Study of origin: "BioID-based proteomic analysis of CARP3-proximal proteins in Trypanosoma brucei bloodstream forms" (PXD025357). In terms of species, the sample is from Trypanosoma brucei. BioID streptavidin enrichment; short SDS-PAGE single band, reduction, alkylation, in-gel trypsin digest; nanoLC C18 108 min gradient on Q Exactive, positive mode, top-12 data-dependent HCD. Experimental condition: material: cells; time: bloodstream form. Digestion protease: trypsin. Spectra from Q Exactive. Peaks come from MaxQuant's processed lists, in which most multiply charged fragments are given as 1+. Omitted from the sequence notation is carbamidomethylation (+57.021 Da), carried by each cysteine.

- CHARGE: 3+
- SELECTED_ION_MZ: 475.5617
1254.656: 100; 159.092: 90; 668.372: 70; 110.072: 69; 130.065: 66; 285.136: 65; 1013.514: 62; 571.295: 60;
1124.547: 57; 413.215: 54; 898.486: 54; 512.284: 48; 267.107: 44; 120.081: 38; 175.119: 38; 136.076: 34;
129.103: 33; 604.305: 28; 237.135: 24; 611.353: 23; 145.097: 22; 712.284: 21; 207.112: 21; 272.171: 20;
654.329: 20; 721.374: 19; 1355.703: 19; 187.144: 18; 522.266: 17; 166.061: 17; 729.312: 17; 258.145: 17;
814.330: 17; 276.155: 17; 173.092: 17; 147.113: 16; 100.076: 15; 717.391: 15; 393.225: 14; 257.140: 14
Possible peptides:
1. FHGDNWGVVHEK (almost certain)
Chemical formula: C65H89N19O18
Precursor error: -0.0 ppm
Share of listed intensity explained: 43%
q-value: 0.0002
Measured neutral mass: 1423.663 Da
Fragment assignments: 110.07 immonium H | 120.08 immonium F | 129.10 y1-H2O | 147.11 y1 | 159.09 immonium W | 207.11 y3++ | 257.14 a2 | 258.15 y2-H2O | 276.16 y2 | 285.14 b2 | 393.23 internal-GVVH | 413.22 y3 | 512.28 y4 | 611.35 y5 | 668.37 y6 | 814.33 b7